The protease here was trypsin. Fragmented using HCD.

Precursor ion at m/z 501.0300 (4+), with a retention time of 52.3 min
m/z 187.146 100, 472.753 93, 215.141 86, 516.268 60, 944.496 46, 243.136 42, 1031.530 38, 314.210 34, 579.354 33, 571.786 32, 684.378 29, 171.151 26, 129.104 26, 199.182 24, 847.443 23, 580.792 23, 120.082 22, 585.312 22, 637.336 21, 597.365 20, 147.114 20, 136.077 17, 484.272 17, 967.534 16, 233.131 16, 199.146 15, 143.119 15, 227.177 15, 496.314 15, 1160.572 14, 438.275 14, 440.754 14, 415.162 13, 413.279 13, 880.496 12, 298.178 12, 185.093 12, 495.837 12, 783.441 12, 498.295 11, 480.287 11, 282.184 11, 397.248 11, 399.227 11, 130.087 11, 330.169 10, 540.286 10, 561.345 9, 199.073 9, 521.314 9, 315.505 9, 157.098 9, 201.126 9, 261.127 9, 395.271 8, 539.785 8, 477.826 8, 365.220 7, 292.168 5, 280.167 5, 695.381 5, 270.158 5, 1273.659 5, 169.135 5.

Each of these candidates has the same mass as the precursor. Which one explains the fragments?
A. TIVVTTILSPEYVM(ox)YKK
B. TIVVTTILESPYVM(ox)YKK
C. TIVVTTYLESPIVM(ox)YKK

Best fit: B
Match counts for b and y ions: 12 for A, 17 for B and 8 for C.

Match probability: 0.90
Explained peaks:
129.10 y1-H2O
130.09 y1-NH3
136.08 Imm-Y
147.11 y1
157.10 internal SP-CO
171.15 internal VV-CO
185.09 internal SP
187.15 a2
199.15 internal VV
199.18 internal IL-CO
201.13 internal VT
215.14 b2
227.18 internal IL
233.13 internal PY-CO
243.14 internal LE
261.13 internal PY
292.17 internal YK
314.21 b3
315.51 y7^3
330.17 internal LES
395.27 b4-H2O
413.28 b4
438.28 y3
440.75 y7-CH4SO^2
472.75 y7^2
484.27 y8-CH4SO^2
496.31 b5-H2O
516.27 y8^2
521.31 y4-CH4SO
571.79 y9-H2O^2
580.79 y9^2
585.31 y4
597.37 b6-H2O
637.34 y10^2
684.38 y5
783.44 y6-CH4SO
847.44 y6
880.50 y7-CH4SO
944.50 y7
967.53 y8-CH4SO
1031.53 y8
1160.57 y9
1273.66 y10